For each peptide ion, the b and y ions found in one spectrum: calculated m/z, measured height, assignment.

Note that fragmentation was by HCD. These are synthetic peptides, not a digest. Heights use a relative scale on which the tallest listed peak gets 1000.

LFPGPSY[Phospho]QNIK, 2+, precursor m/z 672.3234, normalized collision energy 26
542.247|1000 [y9++]
1083.487|60 [y9]
465.210|50 [y7++]
615.781|30 [y10++]
261.160|20 [b2]
929.413|20 [y7]
986.434|20 [y8]
493.721|10 [y8++]

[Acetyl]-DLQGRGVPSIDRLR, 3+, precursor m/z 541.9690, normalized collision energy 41
175.119|1000 [y1]
222.656|670 [y3++]
428.754|520 [y7++]
288.203|260 [y2]
768.400|260 [b7]
506.799|190 [y9++]
444.304|180 [y3]
271.129|160 [b2]
612.310|160 [b5]
725.394|130 [b13++]
856.500|130 [y7]
478.288|120 [y8++]
280.169|100 [y4++]
336.711|80 [y5++]
952.485|80 [b9]
1180.596|80 [b11]
559.331|60 [y4]
672.415|30 [y5]
677.389|30 [y12++]
335.169|20 [b6++]
380.227|20 [y6++]

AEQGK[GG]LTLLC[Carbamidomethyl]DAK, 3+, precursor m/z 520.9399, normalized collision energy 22
606.292|1000 [y5]
680.866|830 [y11++]
719.376|730 [y6]
201.087|660 [b2]
493.208|440 [y4]
616.837|410 [y10++]
820.423|370 [y7]
421.722|290 [b7++]
478.264|250 [b8++]
741.389|230 [b6]
410.715|200 [y7++]
842.437|190 [b7]
628.305|180 [b5]
218.150|170 [y2]
147.113|150 [y1]
360.191|150 [y6++]
371.198|150 [b6++]
329.146|120 [b3]
588.326|110 [y9++]

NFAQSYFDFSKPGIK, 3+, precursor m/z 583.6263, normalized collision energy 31
414.271|1000 [y4]
262.119|670 [b2]
891.493|650 [y8]
1038.562|610 [y9]
744.380|590 [y13++]
644.832|510 [y11++]
629.398|430 [y6]
776.466|420 [y7]
1288.657|380 [y11]
333.156|330 [b3]
519.785|250 [y9++]
1201.625|240 [y10]
708.862|220 [y12++]
601.316|200 [y10++]
147.113|170 [y1]
542.366|170 [y5]
446.250|120 [y8++]
388.737|110 [y7++]
317.218|50 [y3]
260.197|40 [y2]
817.914|40 [y14++]
548.246|30 [b5]
461.214|20 [b4]
315.203|10 [y6++]
711.310|10 [b6]

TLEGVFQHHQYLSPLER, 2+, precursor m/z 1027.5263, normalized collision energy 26
1142.595|1000 [y9]
1005.536|930 [y8]
855.939|870 [y14++]
920.460|620 [y15++]
1279.654|620 [y10]
601.330|590 [y5]
877.478|560 [y7]
514.298|530 [y4]
777.894|510 [y12++]
912.457|490 [b8]
1554.781|400 [y12]
175.119|390 [y1]
1049.516|350 [b9]
1177.575|340 [b10]
1453.722|230 [b12]
1407.713|220 [y11]
714.414|210 [y6]
1540.754|180 [b13]
500.271|170 [b5]
640.331|170 [y10++]
215.139|130 [b2]
401.203|130 [b4]
1340.638|130 [b11]
827.428|120 [y13++]
1879.934|120 [b16]
304.162|100 [y2]
704.360|100 [y11++]
647.340|90 [b6]
775.398|90 [b7]

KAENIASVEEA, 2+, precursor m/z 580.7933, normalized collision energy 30
942.489|1000 [b9]
813.446|696 [b8]
714.378|457 [b7]
627.346|272 [b6]
556.309|239 [b5]
219.098|228 [y2]
348.140|120 [y3]
471.748|98 [b9++]
314.177|65 [b6++]
357.693|65 [b7++]
1071.532|65 [b10]
329.182|54 [b3]
443.225|54 [b4]
200.139|33 [b2]

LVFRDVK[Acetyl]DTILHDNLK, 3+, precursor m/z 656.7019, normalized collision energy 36
626.326|1000 [y5]
1015.557|940 [b8]
739.410|860 [y6]
489.267|630 [y4]
1116.605|470 [b9]
147.113|380 [y1]
740.420|370 [b12++]
374.240|360 [y3]
631.356|350 [b5]
213.160|310 [b2]
730.425|310 [b6]
313.666|290 [y5++]
1229.689|290 [b10]
900.530|260 [b7]
1342.773|230 [b11]
878.473|220 [y14++]
797.933|170 [b13++]
854.954|170 [b14++]
260.197|150 [y2]
953.541|150 [y8]
852.494|140 [y7]
1068.568|130 [y9]
370.208|120 [y6++]
558.806|120 [b9++]
508.282|100 [b8++]
928.007|80 [y15++]
477.274|60 [y8++]
426.751|30 [y7++]
516.329|30 [b4]
450.769|20 [b7++]
1238.674|20 [y10]

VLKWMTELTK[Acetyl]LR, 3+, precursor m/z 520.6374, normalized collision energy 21
674.376|1000 [y10++]
559.356|750 [y4]
672.440|380 [y5]
730.918|370 [y11++]
888.465|300 [b7]
336.724|250 [y5++]
458.309|230 [y3]
444.736|220 [b7++]
501.278|170 [b8++]
280.182|160 [y4++]
213.160|150 [b2]
288.203|140 [y2]
801.483|140 [y6]
551.802|80 [b9++]
380.215|70 [b6++]
451.769|70 [y7++]
759.422|70 [b6]
1001.549|70 [b8]
658.375|50 [b5]
902.531|50 [y7]
175.119|40 [y1]
401.245|40 [y6++]
610.329|30 [y9++]
636.855|30 [b10++]
229.658|20 [y3++]
341.255|20 [b3]
527.334|20 [b4]
1219.650|20 [y9]